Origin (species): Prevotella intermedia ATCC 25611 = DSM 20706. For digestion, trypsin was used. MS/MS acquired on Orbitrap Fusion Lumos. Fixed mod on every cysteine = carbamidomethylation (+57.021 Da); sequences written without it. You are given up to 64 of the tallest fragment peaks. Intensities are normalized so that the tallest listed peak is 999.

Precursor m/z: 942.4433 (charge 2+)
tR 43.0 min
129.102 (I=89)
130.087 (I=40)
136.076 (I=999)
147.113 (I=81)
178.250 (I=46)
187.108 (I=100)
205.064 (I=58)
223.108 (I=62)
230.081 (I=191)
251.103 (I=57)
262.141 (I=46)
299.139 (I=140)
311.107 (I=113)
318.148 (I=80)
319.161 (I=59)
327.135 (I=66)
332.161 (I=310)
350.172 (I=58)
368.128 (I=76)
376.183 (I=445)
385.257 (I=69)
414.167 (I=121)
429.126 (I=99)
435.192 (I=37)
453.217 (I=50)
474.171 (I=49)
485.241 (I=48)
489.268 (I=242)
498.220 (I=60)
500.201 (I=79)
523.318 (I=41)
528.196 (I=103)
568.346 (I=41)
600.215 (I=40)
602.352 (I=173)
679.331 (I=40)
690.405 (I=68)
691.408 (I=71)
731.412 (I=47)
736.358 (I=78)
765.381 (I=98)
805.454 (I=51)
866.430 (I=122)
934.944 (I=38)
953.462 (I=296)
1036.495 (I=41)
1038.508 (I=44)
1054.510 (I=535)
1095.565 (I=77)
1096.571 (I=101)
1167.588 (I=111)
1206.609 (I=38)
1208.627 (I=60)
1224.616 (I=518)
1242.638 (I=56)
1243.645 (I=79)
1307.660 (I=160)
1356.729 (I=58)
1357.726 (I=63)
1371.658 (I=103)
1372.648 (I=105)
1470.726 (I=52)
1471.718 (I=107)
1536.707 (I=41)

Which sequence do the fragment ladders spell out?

The neutral mass calculated from the precursor m/z 942.4433 and charge 2+ is 1882.872 Da.

The y-ion series, read from the C-terminus, with a start of 19.018 (water plus a proton):
y1 147.113: +128.095 = K
y2 262.141: +115.028 = D
y3 319.161: +57.020 = G
y4 376.183: +57.022 = G
y5 489.268: +113.085 = L/I
y6 602.352: +113.084 = L/I
y7 765.381: +163.029 = M(+31.99)
y8 866.430: +101.049 = T
y9 953.462: +87.032 = S
y10 1054.510: +101.048 = T
y11 1167.588: +113.078 = L/I
y12 1224.616: +57.028 = G
y13 1371.658: +147.042 = M(+15.99)
Last y ion to MH+: 512.22 = a gap, not read here

Series: b; read from: N-terminus; start: a proton (1.007):
b2 187.108: +186.101 = tentatively S + V, order unknown
b3 350.172: +163.064 = Y

The complement of y 1371.658 lies 163.06 from b 350.172: Y

Together the steps give <186.101>YYM(+15.99)GLTSTM(+31.99)LLGGDK, with each open stretch written as its mass. L is written for L/I.

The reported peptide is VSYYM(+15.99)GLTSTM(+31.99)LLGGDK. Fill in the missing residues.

VS weighs 186.100, for the gap of 186.101.
Its calculated mass is 1882.869 Da, and the precursor gives 1882.872.

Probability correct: 0.90
Peaks accounted for:
y1-H2O	129.102
y1-NH3	130.087
imm. Y	136.076
y1	147.113
b2	187.108
int(M(+15.99)G)	205.064
int(SY-CO)	223.108
int(SY)	251.103
y2	262.141
int(YY-CO)	299.139
int(YM(+15.99))	311.107
int(M(+15.99)GL)	318.148
y3	319.161
int(YY)	327.135
b3-H2O	332.161
b3	350.172
int(YM(+15.99)G)	368.128
y4	376.183
int(SYY)	414.167
int(YYM(+15.99))	474.171
y5	489.268
y6	602.352
y7	765.381
y8	866.430
y9	953.462
y10-H2O	1036.495
y10	1054.510
y11	1167.588
y12-H2O	1206.609
y12	1224.616
y13-CH4SO	1307.660
y13	1371.658